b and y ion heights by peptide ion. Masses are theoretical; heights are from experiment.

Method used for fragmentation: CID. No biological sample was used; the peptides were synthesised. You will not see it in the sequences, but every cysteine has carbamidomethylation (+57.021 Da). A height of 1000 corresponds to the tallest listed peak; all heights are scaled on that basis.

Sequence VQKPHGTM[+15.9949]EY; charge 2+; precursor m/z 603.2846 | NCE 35
228.134 (398) "b2"
311.124 (11) "y2"
356.229 (57) "b3"
448.226 (34) "b8(2+)"
453.282 (23) "b4"
458.159 (114) "y3"
489.721 (114) "y8(2+)"
512.748 (557) "b9(2+)"
553.750 (216) "y9(2+)"
559.207 (68) "y4"
590.341 (295) "b5"
616.228 (57) "y5"
647.362 (57) "b6"
748.410 (80) "b7"
753.287 (102) "y6"
850.340 (1000) "y7"
895.445 (102) "b8"
978.435 (727) "y8"
1024.488 (11) "b9"

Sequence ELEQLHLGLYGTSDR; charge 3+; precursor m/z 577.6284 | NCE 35
349.659 (259) "y6(2+)"
377.178 (148) "y3"
406.201 (37) "y7(2+)"
478.226 (259) "y4"
491.254 (37) "y9(2+)"
517.287 (259) "b9(2+)"
535.247 (1000) "y5"
559.783 (519) "y10(2+)"
598.819 (185) "b10(2+)"
616.325 (148) "y11(2+)"
627.330 (74) "b11(2+)"
677.854 (37) "b12(2+)"
680.354 (259) "y12(2+)"
698.310 (370) "y6"
744.876 (333) "y13(2+)"

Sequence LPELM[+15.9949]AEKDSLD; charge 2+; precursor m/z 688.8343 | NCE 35
211.144 (30) "b2"
247.129 (75) "y2"
334.161 (30) "y3"
340.187 (328) "b3"
449.188 (45) "y4"
453.271 (134) "b4"
462.703 (15) "y8(2+)"
464.744 (30) "b8(2+)"
519.245 (30) "y9(2+)"
522.258 (313) "b9(2+)"
565.774 (433) "b10(2+)"
577.283 (328) "y5"
583.766 (45) "y10(2+)"
600.306 (612) "b5"
622.316 (642) "b11(2+)"
632.292 (1000) "y11(2+)"
671.343 (343) "b6"
706.325 (164) "y6"
777.362 (388) "y7"
800.386 (627) "b7"
924.398 (448) "y8"
928.481 (224) "b8"
1037.482 (313) "y9"
1043.508 (254) "b9"
1130.540 (373) "b10"
1166.525 (179) "y10"
1243.624 (15) "b11"
1263.577 (30) "y11"

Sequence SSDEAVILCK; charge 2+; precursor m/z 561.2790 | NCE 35
175.071 (50) "b2"
290.098 (80) "b3"
307.143 (260) "y2"
316.694 (10) "y5(2+)"
419.141 (140) "b4"
420.228 (670) "y3"
474.247 (70) "y8(2+)"
490.178 (230) "b5"
517.763 (70) "y9(2+)"
533.312 (1000) "y4"
589.246 (380) "b6"
632.380 (560) "y5"
702.330 (300) "b7"
703.417 (470) "y6"
815.415 (150) "b8"
832.460 (150) "y7"
947.487 (290) "y8"
975.445 (120) "b9"

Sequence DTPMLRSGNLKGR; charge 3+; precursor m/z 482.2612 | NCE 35
175.119 (13) "y1"
217.082 (39) "b2"
360.235 (26) "y3"
429.711 (52) "b8(2+)"
444.262 (1000) "y8(2+)"
473.319 (91) "y4"
500.804 (78) "y9(2+)"
543.274 (26) "b10(2+)"
558.259 (26) "b5"
566.324 (247) "y10(2+)"
587.362 (13) "y5"
607.322 (26) "b11(2+)"
614.851 (545) "y11(2+)"
635.832 (26) "b12(2+)"

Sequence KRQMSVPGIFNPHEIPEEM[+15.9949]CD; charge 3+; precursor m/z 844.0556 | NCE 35
294.075 (40) "y2"
441.111 (40) "y3"
499.284 (40) "b9(2+)"
570.153 (20) "y4"
572.818 (50) "b10(2+)"
629.840 (110) "b11(2+)"
631.334 (30) "b5"
636.747 (10) "y10(2+)"
678.366 (20) "b12(2+)"
693.769 (20) "y11(2+)"
699.196 (10) "y5"
730.403 (160) "b6"
746.896 (100) "b13(2+)"
767.303 (20) "y12(2+)"
796.249 (490) "y6"
811.417 (180) "b14(2+)"
823.845 (30) "y13(2+)"
827.456 (30) "b7"
867.959 (1000) "b15(2+)"
900.882 (180) "y15(2+)"
909.333 (50) "y7"
916.485 (20) "b16(2+)"
981.007 (160) "b17(2+)"
997.561 (30) "b9"
1038.375 (10) "y8"
1045.528 (210) "b18(2+)"
1119.046 (380) "b19(2+)"
1144.630 (20) "b10"
1175.434 (10) "y9"
1201.532 (20) "y20(2+)"
1258.672 (10) "b11"
1272.487 (60) "y10"
1386.530 (20) "y11"
1533.599 (20) "y12"

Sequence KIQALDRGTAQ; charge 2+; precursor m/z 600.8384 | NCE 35
218.114 (128) "y2"
242.186 (128) "b2"
324.159 (47) "y6(2+)"
335.200 (23) "b6(2+)"
370.245 (93) "b3"
376.183 (35) "y4"
380.701 (35) "y7(2+)"
413.251 (58) "b7(2+)"
416.220 (47) "y8(2+)"
441.282 (140) "b4"
480.249 (58) "y9(2+)"
492.285 (616) "b9(2+)"
527.804 (1000) "b10(2+)"
532.284 (488) "y5"
536.791 (604) "y10(2+)"
554.366 (221) "b5"
647.311 (430) "y6"
669.393 (291) "b6"
760.395 (407) "y7"
825.494 (105) "b7"
831.432 (872) "y8"
882.516 (23) "b8"
959.490 (965) "y9"
983.563 (128) "b9"
1054.600 (372) "b10"
1072.575 (593) "y10"

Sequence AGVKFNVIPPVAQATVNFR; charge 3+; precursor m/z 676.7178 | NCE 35
322.187 (11) "y2"
415.250 (34) "b8(2+)"
436.230 (57) "y3"
453.743 (11) "y8(2+)"
463.777 (34) "b9(2+)"
535.299 (57) "y4"
561.837 (23) "b11(2+)"
597.356 (34) "b12(2+)"
600.330 (1000) "y11(2+)"
636.346 (114) "y5"
656.872 (23) "y12(2+)"
661.385 (68) "b13(2+)"
696.904 (68) "b14(2+)"
707.383 (57) "y6"
716.409 (125) "b7"
747.427 (57) "b15(2+)"
796.962 (34) "b16(2+)"
829.493 (773) "b8"
835.442 (34) "y7"
836.962 (23) "y15(2+)"
906.479 (34) "y8"
927.517 (34) "b18(2+)"
1102.600 (34) "y10"
1199.653 (80) "y11"

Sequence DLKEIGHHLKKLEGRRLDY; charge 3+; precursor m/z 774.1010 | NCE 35
357.213 (28) "b3"
390.212 (42) "y6(2+)"
486.256 (111) "b4"
566.293 (14) "y4"
575.322 (28) "y9(2+)"
599.340 (56) "b5"
639.370 (28) "y10(2+)"
650.380 (42) "b11(2+)"
656.361 (83) "b6"
695.912 (69) "y11(2+)"
722.394 (28) "y5"
764.441 (83) "y12(2+)"
779.416 (28) "y6"
793.420 (28) "b7"
832.971 (236) "y13(2+)"
861.482 (861) "y14(2+)"
908.458 (42) "y7"
918.024 (902) "y15(2+)"
956.055 (83) "b16(2+)"
982.545 (1000) "y16(2+)"
1046.592 (194) "y17(2+)"

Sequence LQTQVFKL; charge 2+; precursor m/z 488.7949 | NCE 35
242.150 (394) "b2"
260.197 (239) "y2"
343.198 (42) "b3"
407.265 (211) "y3"
423.248 (253) "b7(2+)"
432.253 (85) "y7(2+)"
471.256 (605) "b4"
506.334 (85) "y4"
570.325 (169) "b5"
634.392 (99) "y5"
717.393 (465) "b6"
735.440 (1000) "y6"
845.488 (99) "b7"
863.499 (42) "y7"

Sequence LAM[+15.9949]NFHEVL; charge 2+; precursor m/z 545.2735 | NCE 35
185.128 (40) "b2"
231.170 (10) "y2"
332.164 (60) "b3"
379.695 (20) "y6(2+)"
430.192 (340) "b7(2+)"
446.207 (30) "b4"
453.213 (140) "y7(2+)"
479.726 (1000) "b8(2+)"
488.731 (160) "y8(2+)"
497.272 (120) "y4"
593.275 (40) "b5"
644.340 (30) "y5"
730.334 (60) "b6"
758.383 (160) "y6"
859.377 (130) "b7"
905.419 (110) "y7"
958.445 (190) "b8"
976.456 (40) "y8"